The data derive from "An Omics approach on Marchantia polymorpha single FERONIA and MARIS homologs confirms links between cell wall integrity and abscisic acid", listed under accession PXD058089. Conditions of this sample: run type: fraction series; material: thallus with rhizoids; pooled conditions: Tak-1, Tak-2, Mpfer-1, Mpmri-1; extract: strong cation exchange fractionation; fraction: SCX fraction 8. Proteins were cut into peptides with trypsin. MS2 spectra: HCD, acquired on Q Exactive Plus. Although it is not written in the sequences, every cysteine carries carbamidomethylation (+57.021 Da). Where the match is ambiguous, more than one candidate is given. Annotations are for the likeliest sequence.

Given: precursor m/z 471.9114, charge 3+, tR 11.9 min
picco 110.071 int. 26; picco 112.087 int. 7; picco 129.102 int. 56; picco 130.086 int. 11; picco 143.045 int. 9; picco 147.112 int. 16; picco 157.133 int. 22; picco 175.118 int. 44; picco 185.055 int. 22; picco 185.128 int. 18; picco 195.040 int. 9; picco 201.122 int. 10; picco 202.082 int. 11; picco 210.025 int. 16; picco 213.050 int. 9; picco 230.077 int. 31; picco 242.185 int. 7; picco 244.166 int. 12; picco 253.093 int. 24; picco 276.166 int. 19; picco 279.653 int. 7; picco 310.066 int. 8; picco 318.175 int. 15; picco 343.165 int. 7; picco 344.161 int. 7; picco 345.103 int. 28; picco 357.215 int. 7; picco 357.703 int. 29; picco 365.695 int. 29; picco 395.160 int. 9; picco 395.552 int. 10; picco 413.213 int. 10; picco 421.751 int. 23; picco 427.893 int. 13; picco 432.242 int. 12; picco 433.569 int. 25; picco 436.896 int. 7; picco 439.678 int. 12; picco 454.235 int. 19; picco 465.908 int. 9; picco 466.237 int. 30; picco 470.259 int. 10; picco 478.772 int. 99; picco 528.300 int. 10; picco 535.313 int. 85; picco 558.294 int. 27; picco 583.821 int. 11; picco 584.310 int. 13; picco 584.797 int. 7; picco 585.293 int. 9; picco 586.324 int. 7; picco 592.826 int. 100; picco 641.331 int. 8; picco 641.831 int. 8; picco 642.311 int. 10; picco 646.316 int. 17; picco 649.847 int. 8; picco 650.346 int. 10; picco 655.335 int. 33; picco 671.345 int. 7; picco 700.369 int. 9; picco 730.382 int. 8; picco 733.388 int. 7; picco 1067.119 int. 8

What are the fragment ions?
112.087 [immonium R-NH3], 175.118 [y1], 202.082 [a2], 213.050 [b2-NH3], 230.077 [b2], 279.653 [y5(2+)], 345.103 [b3], 357.703 [y6(2+)], 395.552 [y10(3+)], 421.751 [y7(2+)], 433.569 [y11(3+)], 465.908 [precursor-H2O(3+)], 466.237 [precursor-NH3(3+)], 470.259 [y8-NH3(2+)], 478.772 [y8(2+)], 535.313 [y9(2+)], 558.294 [y5], 583.821 [y10-H2O(2+)], 584.310 [y10-NH3(2+)], 592.826 [y10(2+)], 641.331 [y11-NH3(2+)], 641.831 [y11-NH3(2+) M+1], 649.847 [y11(2+)], 650.346 [y11(2+) M+1]

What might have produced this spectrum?
DNDINKRPQASR (almost certain)